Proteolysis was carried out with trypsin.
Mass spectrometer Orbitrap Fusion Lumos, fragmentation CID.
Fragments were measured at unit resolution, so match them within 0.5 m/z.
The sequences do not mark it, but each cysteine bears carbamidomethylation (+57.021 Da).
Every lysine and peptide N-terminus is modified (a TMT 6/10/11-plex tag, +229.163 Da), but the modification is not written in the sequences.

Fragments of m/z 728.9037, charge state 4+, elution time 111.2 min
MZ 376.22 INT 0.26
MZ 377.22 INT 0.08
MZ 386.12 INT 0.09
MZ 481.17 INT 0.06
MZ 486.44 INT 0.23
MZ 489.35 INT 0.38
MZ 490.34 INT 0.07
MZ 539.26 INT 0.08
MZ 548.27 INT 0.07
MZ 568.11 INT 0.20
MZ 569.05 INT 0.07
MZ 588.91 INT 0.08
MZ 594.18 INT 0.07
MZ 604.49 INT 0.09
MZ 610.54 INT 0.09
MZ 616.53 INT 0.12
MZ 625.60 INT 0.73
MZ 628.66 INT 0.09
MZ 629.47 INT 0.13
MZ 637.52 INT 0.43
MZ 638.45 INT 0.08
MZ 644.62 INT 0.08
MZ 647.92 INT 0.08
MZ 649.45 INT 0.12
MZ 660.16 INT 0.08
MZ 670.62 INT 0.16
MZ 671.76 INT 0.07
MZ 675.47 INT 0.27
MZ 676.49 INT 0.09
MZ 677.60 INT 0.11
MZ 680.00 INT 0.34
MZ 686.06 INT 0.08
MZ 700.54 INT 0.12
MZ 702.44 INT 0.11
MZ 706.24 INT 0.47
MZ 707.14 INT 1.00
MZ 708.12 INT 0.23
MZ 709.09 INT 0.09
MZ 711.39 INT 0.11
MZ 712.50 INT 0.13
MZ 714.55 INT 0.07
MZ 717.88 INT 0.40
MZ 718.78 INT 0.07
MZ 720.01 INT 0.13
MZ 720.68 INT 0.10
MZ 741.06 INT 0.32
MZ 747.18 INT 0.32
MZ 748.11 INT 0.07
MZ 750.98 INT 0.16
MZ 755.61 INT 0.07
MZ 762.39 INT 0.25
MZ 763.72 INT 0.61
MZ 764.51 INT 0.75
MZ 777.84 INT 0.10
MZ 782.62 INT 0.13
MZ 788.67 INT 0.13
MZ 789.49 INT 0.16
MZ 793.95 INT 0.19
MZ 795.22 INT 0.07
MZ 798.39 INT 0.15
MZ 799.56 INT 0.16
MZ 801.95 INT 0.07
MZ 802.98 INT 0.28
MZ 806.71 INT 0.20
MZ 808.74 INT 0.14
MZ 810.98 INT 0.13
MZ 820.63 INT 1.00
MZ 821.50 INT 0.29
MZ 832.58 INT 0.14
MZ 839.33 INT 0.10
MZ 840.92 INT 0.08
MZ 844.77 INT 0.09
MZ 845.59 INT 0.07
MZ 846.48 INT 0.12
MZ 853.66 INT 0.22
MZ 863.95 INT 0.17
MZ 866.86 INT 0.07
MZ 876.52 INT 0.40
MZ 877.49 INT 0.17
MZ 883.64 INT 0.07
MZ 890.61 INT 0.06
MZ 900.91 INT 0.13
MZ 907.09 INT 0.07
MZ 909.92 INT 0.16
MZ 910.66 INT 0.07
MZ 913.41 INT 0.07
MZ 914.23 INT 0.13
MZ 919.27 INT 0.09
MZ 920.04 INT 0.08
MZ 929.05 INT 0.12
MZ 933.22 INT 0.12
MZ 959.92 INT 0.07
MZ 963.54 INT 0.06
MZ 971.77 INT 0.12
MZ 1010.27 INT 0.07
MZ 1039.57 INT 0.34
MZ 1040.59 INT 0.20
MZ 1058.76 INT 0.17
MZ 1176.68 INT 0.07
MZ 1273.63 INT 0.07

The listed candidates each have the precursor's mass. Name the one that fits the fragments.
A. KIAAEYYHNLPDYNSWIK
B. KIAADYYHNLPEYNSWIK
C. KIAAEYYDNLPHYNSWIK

C
How many b and y ions match? 21 for A, 16 for B and 29 for C.

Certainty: secure
Explained peaks:
ion	m/z
y1	376.22
y1 13C	377.22
b5 2+	486.44
y2	489.35
y2 13C	490.34
y7 2+	588.91
b12 3+	625.60
y8 2+	637.52
b7 2+	649.45
y3	675.47
y3 13C	676.49
b13 3+	680.00
b2	700.54
b8 2+	707.14
b14 3+	717.88
y10 2+	750.98
y4	762.39
b9 2+	763.72
y11 2+ or b16 3+	808.74
b10 2+	820.63
y5	876.52
y5 13C	877.49
y13 2+ or b5	971.77
y6	1039.57
y6 13C	1040.59
y7	1176.68
y8	1273.63